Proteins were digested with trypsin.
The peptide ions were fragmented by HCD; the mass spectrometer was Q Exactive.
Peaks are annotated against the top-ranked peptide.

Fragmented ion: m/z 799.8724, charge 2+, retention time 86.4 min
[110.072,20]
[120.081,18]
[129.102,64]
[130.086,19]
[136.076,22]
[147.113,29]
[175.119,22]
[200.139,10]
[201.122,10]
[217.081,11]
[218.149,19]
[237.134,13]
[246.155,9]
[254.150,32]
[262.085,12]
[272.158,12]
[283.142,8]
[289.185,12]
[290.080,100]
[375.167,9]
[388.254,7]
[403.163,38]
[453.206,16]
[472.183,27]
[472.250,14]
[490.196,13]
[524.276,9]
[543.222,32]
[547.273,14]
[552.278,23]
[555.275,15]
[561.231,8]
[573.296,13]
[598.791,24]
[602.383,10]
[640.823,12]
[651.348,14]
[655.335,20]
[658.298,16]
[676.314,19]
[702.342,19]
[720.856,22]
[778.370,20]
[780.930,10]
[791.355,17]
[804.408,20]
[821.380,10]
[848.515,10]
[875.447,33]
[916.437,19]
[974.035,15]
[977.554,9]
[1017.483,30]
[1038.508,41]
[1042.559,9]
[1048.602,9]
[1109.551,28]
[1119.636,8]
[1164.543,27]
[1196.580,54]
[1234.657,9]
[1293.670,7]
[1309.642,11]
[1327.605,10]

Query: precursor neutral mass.
With 1.00728 as the proton mass, (m/z − 1.00728) × 2 = 1597.730 Da.

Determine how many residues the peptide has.
Length: 14 residues.

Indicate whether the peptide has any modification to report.
Yes, it carries carbamylation on the N-terminus.

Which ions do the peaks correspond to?
ion	m/z
y1 +K	147.113
y2 +A	218.149
y3 +A	289.185
y5 +EE	547.273
y6 +E	676.314
y7 +K	804.408
y8 +A	875.447
y9 +Y	1038.508
y10 +A	1109.551
y10++	555.275
y11 +S	1196.580
y11++	598.791
y12++ +L	655.335
y13++ +M	720.856
b2 +(+43.01)-DM	290.080
b3 +L	403.163
b4 +S	490.196
b5 +A	561.231
y1-H2O	129.102
y1-NH3	130.086
y2-H2O	200.139
y2-NH3	201.122
y3-NH3	272.158
y6-H2O	658.298
b4-H2O	472.183
b5-H2O	543.222
b8-H2O++	453.206
a2	262.085
a3	375.167
precursor-NH3++	791.355
imm Y	136.076

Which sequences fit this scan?
(+43.01)-DMLSAYAKEEEAAK, probable

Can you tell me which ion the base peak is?
The peak at m/z 290.080 is b2: the first 2 residues (DM), charge 1+.

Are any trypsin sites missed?
Number missed: 1, directly after K8.

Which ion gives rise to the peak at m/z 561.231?
m/z 561.231 is due to b5, that is, the first 5 residues (DMLSA), charge 1+.